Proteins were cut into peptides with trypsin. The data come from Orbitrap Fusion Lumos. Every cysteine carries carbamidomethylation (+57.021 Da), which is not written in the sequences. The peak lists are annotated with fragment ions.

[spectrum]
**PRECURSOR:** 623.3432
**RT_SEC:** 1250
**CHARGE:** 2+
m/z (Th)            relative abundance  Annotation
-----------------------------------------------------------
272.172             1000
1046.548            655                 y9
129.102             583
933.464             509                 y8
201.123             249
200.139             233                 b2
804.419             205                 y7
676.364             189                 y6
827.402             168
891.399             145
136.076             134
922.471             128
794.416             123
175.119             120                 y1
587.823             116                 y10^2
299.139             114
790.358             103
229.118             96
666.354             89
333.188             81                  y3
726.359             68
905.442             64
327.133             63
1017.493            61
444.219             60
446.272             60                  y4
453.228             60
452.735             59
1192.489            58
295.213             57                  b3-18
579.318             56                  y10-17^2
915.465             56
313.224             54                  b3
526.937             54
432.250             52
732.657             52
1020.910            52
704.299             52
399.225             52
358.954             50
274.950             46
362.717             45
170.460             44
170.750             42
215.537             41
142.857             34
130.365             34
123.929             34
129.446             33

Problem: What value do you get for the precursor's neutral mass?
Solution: It is 1244.672 Da, since (m/z − 1.00728) × 2 gives that value.

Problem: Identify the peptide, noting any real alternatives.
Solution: {"AKLEQTEIASR": "almost certain"}

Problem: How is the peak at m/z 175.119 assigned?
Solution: m/z 175.119 corresponds to y1, i.e. the last residue (R), charge 1+.

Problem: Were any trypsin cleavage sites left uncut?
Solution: 1 left uncut: after K2.

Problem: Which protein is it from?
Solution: Uncharacterized protein (Fjoh_0601, A5FMD1), residues 1089 to 1099.